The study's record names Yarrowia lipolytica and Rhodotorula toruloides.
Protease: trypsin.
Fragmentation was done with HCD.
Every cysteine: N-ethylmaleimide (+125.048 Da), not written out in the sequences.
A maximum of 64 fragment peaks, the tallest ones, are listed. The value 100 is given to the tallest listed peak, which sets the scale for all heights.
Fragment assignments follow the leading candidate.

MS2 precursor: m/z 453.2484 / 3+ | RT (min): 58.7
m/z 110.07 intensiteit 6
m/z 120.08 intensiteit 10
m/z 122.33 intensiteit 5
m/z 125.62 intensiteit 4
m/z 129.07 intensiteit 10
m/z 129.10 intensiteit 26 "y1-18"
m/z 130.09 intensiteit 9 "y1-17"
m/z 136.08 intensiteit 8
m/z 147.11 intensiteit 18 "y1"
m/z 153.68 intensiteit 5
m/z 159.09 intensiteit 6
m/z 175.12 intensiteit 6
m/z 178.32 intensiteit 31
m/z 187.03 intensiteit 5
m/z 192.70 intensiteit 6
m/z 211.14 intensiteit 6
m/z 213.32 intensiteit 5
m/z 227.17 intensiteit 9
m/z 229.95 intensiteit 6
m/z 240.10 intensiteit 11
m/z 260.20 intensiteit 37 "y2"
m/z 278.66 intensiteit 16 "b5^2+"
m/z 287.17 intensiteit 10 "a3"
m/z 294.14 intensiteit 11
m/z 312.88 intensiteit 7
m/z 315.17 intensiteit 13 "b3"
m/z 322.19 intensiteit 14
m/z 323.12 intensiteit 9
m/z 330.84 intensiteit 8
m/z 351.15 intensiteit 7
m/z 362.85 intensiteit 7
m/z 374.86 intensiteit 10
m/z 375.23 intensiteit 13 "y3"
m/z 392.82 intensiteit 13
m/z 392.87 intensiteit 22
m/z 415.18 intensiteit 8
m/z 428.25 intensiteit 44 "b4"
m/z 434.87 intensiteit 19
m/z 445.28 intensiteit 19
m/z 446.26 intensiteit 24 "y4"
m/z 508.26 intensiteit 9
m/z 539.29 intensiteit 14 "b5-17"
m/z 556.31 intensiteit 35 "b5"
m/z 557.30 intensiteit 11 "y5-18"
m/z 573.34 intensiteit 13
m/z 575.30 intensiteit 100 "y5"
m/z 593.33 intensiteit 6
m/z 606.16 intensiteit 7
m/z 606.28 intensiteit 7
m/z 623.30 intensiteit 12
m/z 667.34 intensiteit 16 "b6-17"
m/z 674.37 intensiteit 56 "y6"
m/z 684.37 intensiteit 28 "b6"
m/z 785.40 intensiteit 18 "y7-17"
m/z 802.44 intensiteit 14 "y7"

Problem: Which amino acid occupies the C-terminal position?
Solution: Lysine, written K.

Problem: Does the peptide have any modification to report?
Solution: Yep: deamidation on N2.

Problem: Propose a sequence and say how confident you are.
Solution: KN(+0.98)ALQQVEADLK
Confidence in the match: firm

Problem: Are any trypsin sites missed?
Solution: Missed sites: 1, after K1.

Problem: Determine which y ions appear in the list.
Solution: y1, y2, y3, y4, y5, y6 and y7.